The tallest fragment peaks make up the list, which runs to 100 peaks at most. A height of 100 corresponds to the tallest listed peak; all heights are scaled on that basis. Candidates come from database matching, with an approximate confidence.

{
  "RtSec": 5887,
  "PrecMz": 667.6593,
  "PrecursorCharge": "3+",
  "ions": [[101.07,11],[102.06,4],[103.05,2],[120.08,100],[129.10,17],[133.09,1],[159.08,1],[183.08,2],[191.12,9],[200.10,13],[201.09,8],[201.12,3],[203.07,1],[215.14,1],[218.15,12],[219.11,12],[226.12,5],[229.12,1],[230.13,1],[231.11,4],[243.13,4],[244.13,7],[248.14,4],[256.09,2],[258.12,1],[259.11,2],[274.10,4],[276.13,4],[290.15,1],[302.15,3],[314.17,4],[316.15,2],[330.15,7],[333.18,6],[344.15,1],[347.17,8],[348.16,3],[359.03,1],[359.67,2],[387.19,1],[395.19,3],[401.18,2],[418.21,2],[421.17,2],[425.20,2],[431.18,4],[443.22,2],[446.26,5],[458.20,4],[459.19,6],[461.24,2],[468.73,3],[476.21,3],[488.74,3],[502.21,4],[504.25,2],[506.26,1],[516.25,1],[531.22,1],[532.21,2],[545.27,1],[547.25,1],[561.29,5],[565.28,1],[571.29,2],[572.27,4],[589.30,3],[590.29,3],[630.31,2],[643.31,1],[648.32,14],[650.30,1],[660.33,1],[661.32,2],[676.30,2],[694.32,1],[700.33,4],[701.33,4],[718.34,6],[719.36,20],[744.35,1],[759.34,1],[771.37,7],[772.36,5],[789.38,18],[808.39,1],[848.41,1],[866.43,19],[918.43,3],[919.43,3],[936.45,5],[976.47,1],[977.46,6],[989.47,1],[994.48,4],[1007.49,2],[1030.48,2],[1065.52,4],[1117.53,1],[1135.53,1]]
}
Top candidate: AQFAELEAFAQFASDLDK
Assignment confidence: about even
Also possible: AQFAELEAFQAFASDLDK, about even
These differ by one swap of neighbours.
Marked peaks for the leading candidate: 101.07 [Q immonium]; 102.06 [E immonium]; 120.08 [F immonium]; 129.10 [y1-H2O]; 159.08 [AS internal]; 183.08 [b2-NH3]; 191.12 [FA-CO internal]; 200.10 [b2]; 201.09 [AE internal]; 201.12 [DL-CO internal]; 203.07 [SD internal]; 215.14 [EL-CO internal]; 219.11 [FA internal]; 229.12 [DL internal]; 243.13 [EL internal]; 244.13 [y2-H2O]; 248.14 [QF-CO internal]; 256.09 [ASD-H2O internal]; 274.10 [ASD internal]; 276.13 [QF internal]; 290.15 [AFA internal]; 314.17 [AEL internal]; 316.15 [y6-NH3^2]; 330.15 [b3-NH3]; 344.15 [DLD internal]; 347.17 [b3]; 348.16 [FAE internal]; 387.19 [ASDL internal]; 401.18 [b4-NH3]; 418.21 [b4]; 421.17 [FASD internal]; 431.18 [SDLD internal]; 443.22 [AELE internal]; 461.24 [FAEL internal]; 476.21 [QFAE internal]; 488.74 [y9-H2O^2]; 547.25 [b5]; 571.29 [y10^2]; 630.31 [y6-H2O]; 643.31 [b6-NH3]; 648.32 [y6]; 660.33 [b6]; 719.36 [y13-NH3^2]; 771.37 [b7-H2O]; 772.36 [b7-NH3]; 789.38 [b7]; 976.47 [y9-H2O]; 977.46 [y9-NH3]; 989.47 [b9-H2O]; 994.48 [y9]; 1007.49 [b9]

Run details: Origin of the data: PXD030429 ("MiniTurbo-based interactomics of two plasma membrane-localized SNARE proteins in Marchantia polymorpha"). Organism of origin: Marchantia polymorpha. Proteolysis was carried out with trypsin. Setup: Q Exactive, HCD.